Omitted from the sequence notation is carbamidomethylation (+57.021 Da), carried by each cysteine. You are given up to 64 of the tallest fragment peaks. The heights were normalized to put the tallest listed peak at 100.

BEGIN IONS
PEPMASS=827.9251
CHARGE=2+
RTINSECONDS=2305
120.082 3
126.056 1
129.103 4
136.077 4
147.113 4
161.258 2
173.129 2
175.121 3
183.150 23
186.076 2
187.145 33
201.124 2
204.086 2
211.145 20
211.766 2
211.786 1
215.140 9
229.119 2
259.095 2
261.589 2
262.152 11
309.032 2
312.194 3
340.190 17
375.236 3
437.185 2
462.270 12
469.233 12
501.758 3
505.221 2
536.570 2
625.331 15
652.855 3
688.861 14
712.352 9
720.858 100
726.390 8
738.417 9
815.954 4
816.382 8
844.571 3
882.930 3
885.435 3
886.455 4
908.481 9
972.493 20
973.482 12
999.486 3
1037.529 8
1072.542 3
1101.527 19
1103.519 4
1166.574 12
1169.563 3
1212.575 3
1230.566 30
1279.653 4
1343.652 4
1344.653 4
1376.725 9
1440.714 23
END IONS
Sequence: TLPLEESM(+15.99)LYSISR
Confidence in the match: very high, 99%
Modifications: oxidation on M8 | Formula: C72H119N17O25S | Calculated mass: 1653.8284 Da | Error: +4.4 ppm | Bond coverage: 11 of 13 | Protein match: Glycoprotein integral membrane protein 1 (GINM1, Q9NU53) | Location: 168-181 | Species: Homo sapiens | Precursor neutral mass: 1653.836 Da | Residues whose order the peaks leave open: T1-L2, S7-M8
Peak annotations: 136.077: immonium Y; 173.129: internal SI-CO; 175.121: y1; 183.150: internal LP-CO; 187.145: a2; 201.124: internal SI; 211.145: internal LP; 215.140: b2; 259.095: internal EE; 262.152: y2; 312.194: b3; 340.190: internal PLE; 375.236: y3; 462.270: y4; 469.233: internal PLEE; 625.331: y5; 688.861: y12-CH4SO(2+); 712.352: y12-NH3(2+); 720.858: y12(2+); 738.417: y6; 972.493: y8; 1037.529: y9-CH4SO; 1101.527: y9; 1166.574: y10-CH4SO; 1212.575: y10-H2O; 1230.566: y10; 1279.653: y11-CH4SO; 1343.652: y11; 1344.653: y11 iso1; 1440.714: y12

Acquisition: organism=Homo sapiens. Fragmentation | HCD.